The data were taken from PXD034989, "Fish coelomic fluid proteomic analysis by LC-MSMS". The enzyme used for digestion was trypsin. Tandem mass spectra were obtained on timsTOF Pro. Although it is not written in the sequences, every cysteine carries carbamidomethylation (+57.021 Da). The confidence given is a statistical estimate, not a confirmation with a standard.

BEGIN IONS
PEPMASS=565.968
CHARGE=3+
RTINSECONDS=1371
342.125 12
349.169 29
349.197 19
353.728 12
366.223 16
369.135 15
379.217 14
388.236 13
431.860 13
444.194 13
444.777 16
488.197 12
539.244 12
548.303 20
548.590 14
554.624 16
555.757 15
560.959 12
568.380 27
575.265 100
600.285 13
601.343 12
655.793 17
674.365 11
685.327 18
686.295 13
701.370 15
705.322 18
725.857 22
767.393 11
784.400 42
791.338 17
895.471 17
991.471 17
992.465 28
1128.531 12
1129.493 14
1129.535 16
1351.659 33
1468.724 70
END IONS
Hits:
  KVVLGAHSLSEPEDSK | near certain, 99%
Mods: none
Calculated mass: 1694.8839 Da
Backbone bonds with an ion: 8 of 15
Precursor neutral mass: 1694.882 Da
Residues whose order the peaks leave open: L4-G5, H7-L9, S10-E11, P12-E13, D14-K16
Interpreted peaks:
y3: 349.169
y5: 575.265
y7: 791.338
y10: 1128.531
y11++: 600.285
y13++: 685.327
y14: 1468.724
y15++: 784.400
b6: 568.380
b13++: 674.365
y6-H2O: 686.295
y10-H2O++: 555.757
y13-H2O: 1351.659
y14-H2O++: 725.857
y10 M+1: 1129.535